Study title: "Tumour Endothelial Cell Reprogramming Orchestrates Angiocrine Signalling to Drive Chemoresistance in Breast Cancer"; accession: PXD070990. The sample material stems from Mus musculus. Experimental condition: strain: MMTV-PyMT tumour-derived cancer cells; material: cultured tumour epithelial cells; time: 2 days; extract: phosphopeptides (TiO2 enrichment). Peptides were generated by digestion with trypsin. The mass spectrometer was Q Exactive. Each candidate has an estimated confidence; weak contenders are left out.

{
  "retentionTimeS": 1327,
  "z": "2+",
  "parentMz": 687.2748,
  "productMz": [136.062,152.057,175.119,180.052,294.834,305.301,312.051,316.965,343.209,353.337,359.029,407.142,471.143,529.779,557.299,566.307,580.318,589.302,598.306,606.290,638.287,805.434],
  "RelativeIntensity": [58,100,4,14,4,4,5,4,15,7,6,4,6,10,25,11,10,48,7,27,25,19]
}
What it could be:
  M(ox)RS(ph)PQPAS(ph)PAR: probable, 90%
Precursor mass error: -0.7 ppm | Intensity explained: 20% | Bonds covered: 3 of 10 | Residues the ladder does not order: M1-S3, P4-S8, P9-A10
Fragment ions: y1 175.119, y3 343.209, b3-CH4SO 407.142, b3 471.143, y6-H3PO4 580.318, precursor-H3PO4²⁺ 638.287, y8-H3PO4 805.434